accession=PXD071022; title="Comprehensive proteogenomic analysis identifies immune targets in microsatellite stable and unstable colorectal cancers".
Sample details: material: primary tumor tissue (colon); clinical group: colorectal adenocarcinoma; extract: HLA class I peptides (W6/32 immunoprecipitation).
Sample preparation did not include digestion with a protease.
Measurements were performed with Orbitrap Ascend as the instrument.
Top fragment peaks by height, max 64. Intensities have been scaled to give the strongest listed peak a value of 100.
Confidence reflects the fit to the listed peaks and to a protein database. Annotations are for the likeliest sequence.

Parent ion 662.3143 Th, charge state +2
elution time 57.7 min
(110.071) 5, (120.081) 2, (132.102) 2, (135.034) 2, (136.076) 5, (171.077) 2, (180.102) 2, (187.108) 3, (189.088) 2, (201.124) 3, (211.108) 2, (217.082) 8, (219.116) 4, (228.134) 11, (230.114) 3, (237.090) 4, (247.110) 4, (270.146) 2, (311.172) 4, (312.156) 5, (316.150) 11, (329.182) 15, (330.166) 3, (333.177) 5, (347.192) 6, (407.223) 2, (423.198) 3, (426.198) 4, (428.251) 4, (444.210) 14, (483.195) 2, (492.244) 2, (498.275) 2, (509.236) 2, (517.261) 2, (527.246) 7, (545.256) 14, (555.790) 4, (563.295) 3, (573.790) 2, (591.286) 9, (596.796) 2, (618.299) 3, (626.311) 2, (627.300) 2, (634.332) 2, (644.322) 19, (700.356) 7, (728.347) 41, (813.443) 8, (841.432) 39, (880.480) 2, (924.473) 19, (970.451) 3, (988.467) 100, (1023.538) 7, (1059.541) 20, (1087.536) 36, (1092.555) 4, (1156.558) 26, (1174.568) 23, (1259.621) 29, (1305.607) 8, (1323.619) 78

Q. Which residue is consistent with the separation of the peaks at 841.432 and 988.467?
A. The difference is 147.035, which corresponds to methionine (M) with oxidation, residue mass 147.035.

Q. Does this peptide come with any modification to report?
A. Yes, it has oxidation on M8.

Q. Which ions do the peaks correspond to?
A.
237.090,y2
483.195,y4
591.286,b5
728.347,b6
841.432,b7
988.467,b8
1087.536,b9
1174.568,b10
924.473,b8-CH4SO
970.451,b8-H2O
1023.538,b9-CH4SO
1156.558,b10-H2O
563.295,a5
700.356,a6
1059.541,a9
1323.619,parent
187.108,internal-VS
219.116,internal-M(ox)V-CO
247.110,internal-M(ox)V
110.071,H immonium
136.076,Y immonium

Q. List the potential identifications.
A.
#1 RPSSYHIM(ox)VSM | very strong